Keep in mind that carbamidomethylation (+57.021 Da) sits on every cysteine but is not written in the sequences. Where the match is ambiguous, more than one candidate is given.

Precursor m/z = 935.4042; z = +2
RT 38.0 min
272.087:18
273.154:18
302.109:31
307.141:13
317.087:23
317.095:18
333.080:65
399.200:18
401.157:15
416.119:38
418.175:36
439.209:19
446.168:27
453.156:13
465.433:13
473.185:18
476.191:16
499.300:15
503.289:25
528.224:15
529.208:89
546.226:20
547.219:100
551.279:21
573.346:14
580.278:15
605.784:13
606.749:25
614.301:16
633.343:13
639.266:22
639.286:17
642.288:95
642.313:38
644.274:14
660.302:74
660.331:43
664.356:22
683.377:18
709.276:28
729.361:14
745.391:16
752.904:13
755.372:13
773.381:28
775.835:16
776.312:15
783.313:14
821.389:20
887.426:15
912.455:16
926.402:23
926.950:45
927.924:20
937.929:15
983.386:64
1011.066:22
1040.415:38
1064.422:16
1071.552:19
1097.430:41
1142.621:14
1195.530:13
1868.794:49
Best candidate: N(+0.98)GCITIIGGGDTATCCAK
How sure: high
Modified residues: deamidation on N1; Molecular formula: C73H124N22O29S3; Monoisotopic mass: 1868.8067 Da; Cleavages seen: 8 of 17
Fragment assignments: 639.266 y5; 983.386 y9; 1040.415 y10; 1097.430 y11; 333.080 b3; 446.168 b4; 547.219 b5; 660.302 b6; 773.381 b7; 887.426 b9; 529.208 b5-H2O; 642.288 b6-H2O; 755.372 b7-H2O; 418.175 a4; 745.391 a7; 926.402 precursor-H2O(2+)

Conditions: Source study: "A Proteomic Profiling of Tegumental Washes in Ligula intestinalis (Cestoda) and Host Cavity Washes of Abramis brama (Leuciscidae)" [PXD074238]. The protease here was trypsin. Acquired on timsTOF Pro.